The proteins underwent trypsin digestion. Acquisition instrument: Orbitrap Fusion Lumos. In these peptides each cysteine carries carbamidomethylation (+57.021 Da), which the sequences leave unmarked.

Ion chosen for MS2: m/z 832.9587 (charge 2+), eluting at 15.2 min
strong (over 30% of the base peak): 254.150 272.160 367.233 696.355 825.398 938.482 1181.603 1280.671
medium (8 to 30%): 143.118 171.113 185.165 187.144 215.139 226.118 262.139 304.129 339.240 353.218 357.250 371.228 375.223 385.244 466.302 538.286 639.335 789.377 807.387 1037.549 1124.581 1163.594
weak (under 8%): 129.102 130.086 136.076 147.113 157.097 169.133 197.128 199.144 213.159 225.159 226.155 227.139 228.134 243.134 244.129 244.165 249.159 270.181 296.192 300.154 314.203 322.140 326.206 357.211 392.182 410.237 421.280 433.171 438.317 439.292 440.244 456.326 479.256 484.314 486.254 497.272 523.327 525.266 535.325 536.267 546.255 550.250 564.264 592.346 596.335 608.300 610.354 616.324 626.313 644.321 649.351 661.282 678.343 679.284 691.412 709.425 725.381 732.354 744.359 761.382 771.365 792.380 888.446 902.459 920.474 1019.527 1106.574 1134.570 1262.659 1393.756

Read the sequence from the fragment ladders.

With a charge of 2+, the precursor at m/z 832.9587 amounts to 1663.903 Da as a neutral molecule.

y-ion ladder, read starting at the C-terminus, from H2O plus a proton (19.018):
y1 147.113: +128.095 = K
y2 262.139: +115.026 = D
y3 375.223: +113.084 = L/I
y4 538.286: +163.063 = Y
y5 639.335: +101.049 = T
y6 696.355: +57.020 = G
y7 825.398: +129.043 = E
y8 938.482: +113.084 = L/I
y9 1037.549: +99.067 = V
y10 1124.581: +87.032 = S
y11 1181.603: +57.022 = G
y12 1280.671: +99.068 = V
y13 1393.756: +113.085 = L/I
Interval from the last y ion to the full peptide (MH+): 271.15 = a gap of unknown composition

b series, read from the N-terminus, starting from a proton (1.007):
b2 171.113: +170.106 = a gap that could be A + V, or G + L/I
b3 272.160: +101.047 = T
b4 385.244: +113.084 = L/I
b5 484.314: +99.070 = V

From these steps alone: [170.106 Da]TLVGSVLEGTYLDK. Mass does not tell L from I, so L stands for either.

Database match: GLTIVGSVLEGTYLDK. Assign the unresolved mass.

GL weighs 170.106, for the gap of 170.106.
Calculated mass 1663.903 Da; observed 1663.903 Da.

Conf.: 0.99
Assignments: y1-H2O 129.102; y1-NH3 130.086; Y immonium 136.076; a2 143.118; y1 147.113; internal-VG 157.097; b2 171.113; internal-IV-CO 185.165; internal-LT-CO 187.144; internal-LT-H2O 197.128; internal-IV 213.159; internal-LT 215.139; internal-LE 243.134; y2-H2O 244.129; a3 244.165; b3-H2O 254.150; y2 262.139; internal-IVG 270.181; b3 272.160; internal-LEG 300.154; internal-GTY-H2O 304.129; internal-GTY 322.140; y3-H2O 357.211; a4 357.250; b4-H2O 367.233; internal-TIVG 371.228; y3 375.223; b4 385.244; internal-YLD 392.182; b5-H2O 466.302; b5 484.314; b6-H2O 523.327; y4 538.286; b7-H2O 610.354; y5 639.335; y6-H2O 678.343; y6 696.355; b8-H2O 709.425; y7-H2O 807.387; y7 825.398; y8-H2O 920.474; y8 938.482; y9 1037.549; y10-H2O 1106.574; y10 1124.581; y11-H2O 1163.594; y11 1181.603; y12-H2O 1262.659; y12 1280.671; y13 1393.756